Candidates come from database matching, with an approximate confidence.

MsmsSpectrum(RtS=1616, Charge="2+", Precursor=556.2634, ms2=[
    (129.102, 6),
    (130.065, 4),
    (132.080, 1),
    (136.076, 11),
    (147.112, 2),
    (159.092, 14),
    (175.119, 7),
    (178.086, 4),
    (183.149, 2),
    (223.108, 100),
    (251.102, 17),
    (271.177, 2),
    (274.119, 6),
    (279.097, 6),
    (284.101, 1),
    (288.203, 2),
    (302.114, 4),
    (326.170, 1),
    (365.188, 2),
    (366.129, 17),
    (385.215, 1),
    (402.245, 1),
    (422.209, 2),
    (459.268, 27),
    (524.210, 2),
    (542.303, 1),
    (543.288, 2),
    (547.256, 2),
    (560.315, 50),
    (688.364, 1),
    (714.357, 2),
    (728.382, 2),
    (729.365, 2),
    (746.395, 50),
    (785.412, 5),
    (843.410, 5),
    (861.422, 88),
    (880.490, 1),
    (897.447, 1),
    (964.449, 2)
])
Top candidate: SYDWTGNIR
ID confidence: 0.99
Chemical formula: C49H70N14O16; Precursor error: +2.5 ppm; Matched intensity: 92%; Bonds covered: 7 of 8; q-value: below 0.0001; Species: Cellulophaga lytica; Residues the ladder does not order: S1-Y2
Fragment assignments: immonium Y at 136.076, immonium W at 159.092, y1 at 175.119, a2 at 223.108, b2 at 251.102, y2-17 at 271.177, int(DW-28) at 274.119, int(YD) at 279.097, y2 at 288.203, int(DW) at 302.114, y6-17(2+) at 365.188, b3 at 366.129, y3 at 402.245, y7-18(2+) at 422.209, y4 at 459.268, y5-18 at 542.303, y5-17 at 543.288, precursor-18(2+) at 547.256, y5 at 560.315, y6-18 at 728.382, y6-17 at 729.365, y6 at 746.395, y7-18 at 843.410, y7 at 861.422

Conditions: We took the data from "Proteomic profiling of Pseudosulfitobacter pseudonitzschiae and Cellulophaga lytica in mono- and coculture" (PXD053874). The study covers Cellulophaga lytica and Pseudosulfitobacter pseudonitzschiae. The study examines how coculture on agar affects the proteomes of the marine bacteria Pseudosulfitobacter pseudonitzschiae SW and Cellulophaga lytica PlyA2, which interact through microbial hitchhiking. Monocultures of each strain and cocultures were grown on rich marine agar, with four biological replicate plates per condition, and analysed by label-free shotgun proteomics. Sample conditions: material: cells from agar colonies; medium: RMAR agar (1.2% agar). Protein digestion was performed with trypsin. Mass spectrometer: Orbitrap Exploris 480. Fragmentation method: HCD.